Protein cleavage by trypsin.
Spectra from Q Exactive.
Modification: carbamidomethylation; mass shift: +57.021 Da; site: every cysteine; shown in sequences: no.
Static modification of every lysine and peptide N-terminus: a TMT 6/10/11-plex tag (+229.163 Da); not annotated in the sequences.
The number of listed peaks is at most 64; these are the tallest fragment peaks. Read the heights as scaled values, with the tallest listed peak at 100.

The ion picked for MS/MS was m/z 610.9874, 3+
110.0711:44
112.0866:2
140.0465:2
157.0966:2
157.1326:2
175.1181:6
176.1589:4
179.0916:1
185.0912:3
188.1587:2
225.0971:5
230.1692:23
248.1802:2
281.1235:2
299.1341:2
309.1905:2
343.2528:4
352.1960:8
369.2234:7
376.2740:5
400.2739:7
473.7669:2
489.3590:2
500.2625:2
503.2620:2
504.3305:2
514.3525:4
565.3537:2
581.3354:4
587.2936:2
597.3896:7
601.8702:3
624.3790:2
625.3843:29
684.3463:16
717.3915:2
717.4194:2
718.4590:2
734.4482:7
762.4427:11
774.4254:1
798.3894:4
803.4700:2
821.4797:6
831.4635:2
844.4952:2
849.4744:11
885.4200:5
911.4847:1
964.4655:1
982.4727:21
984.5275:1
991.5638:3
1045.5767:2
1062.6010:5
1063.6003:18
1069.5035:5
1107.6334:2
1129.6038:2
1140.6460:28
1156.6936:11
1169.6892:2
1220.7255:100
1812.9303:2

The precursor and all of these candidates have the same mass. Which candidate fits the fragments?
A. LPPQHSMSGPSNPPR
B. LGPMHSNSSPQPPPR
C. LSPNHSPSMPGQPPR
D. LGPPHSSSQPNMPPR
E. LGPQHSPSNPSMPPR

Candidate E.

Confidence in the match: 0.99
Fragment ions: 110.0711 is imm H; 112.0866 is imm R-NH3; 175.1181 is y1; 230.1692 is whole tag; 281.1235 is internal PSN-H2O; 299.1341 is internal PSN; 343.2528 is b1; 352.1960 is y3-NH3; 369.2234 is y3; 400.2739 is b2; 473.7669 is b7 2+; 500.2625 is y4; 587.2936 is y5; 597.3896 is a4; 625.3843 is b4; 684.3463 is y6; 734.4482 is a5; 762.4427 is b5; 798.3894 is y7; 821.4797 is a6; 831.4635 is b6-H2O; 849.4744 is b6; 885.4200 is y8; 964.4655 is y9-H2O; 982.4727 is y9; 1069.5035 is y10